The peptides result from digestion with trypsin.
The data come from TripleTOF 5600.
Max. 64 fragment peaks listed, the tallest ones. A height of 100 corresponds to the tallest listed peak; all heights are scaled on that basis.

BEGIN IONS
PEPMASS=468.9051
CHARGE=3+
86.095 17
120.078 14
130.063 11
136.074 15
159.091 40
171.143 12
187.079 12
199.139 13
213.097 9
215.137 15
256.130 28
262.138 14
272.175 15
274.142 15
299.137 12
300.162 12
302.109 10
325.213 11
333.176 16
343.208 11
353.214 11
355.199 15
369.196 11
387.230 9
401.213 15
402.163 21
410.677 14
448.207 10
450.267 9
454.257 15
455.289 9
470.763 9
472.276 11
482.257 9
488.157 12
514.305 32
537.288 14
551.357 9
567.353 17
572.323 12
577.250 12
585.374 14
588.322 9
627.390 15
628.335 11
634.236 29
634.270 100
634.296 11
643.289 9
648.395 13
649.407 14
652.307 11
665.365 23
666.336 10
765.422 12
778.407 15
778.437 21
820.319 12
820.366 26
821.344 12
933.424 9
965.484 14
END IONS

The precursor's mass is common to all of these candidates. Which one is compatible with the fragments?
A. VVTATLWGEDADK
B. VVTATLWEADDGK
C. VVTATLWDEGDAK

Choose A, VVTATLWGEDADK.

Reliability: confident
Identified fragments:
86.10 imm(L/I)
159.09 imm(W)
256.13 int(TAT-H2O)
262.14 y_2
274.14 int(TAT)
333.18 y_3
353.21 b_4-H2O
402.16 y_7-NH3^2+
410.68 y_7^2+
448.21 y_4
472.28 b_5
567.35 b_6-H2O
577.25 y_5
634.27 y_6
933.42 y_8